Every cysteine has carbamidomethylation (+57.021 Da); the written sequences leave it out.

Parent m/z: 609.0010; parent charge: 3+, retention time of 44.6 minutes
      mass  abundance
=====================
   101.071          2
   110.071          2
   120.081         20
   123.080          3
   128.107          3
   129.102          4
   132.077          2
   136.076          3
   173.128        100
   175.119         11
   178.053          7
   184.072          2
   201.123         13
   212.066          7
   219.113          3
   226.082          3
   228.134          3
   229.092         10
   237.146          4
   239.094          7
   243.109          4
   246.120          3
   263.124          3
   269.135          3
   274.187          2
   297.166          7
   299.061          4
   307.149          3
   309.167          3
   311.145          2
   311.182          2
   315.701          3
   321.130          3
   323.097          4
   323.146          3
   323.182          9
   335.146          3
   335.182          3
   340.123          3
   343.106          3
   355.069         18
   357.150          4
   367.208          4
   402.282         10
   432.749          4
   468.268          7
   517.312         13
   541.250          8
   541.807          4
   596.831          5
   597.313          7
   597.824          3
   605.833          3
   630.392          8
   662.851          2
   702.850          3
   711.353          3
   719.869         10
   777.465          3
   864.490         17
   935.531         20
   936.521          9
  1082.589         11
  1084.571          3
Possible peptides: {"(+43.01)-MVLNNKFASFIDKVR": "90%"}
Modifications: carbamylation on the N-terminus | Precursor error: +5.2 ppm | Matched intensity: 29% | Organism: Homo sapiens
Peak identities:
imm F 120.081
y1 175.119
y2 274.187
y5 2+ 315.701
y3 402.282
y7 2+ 432.749
y8 2+ 468.268
y4 517.312
y9 2+ 541.807
y5 630.392
y6 777.465
y7 864.490
y8 935.531
y9 1082.589

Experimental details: Sample source (organism): Homo sapiens. Experimental condition: material: platelets; extract: detergent resistant membranes; treatment: activated; method: LC-MS/MS, Q Exactive. Peptide fragmentation: HCD.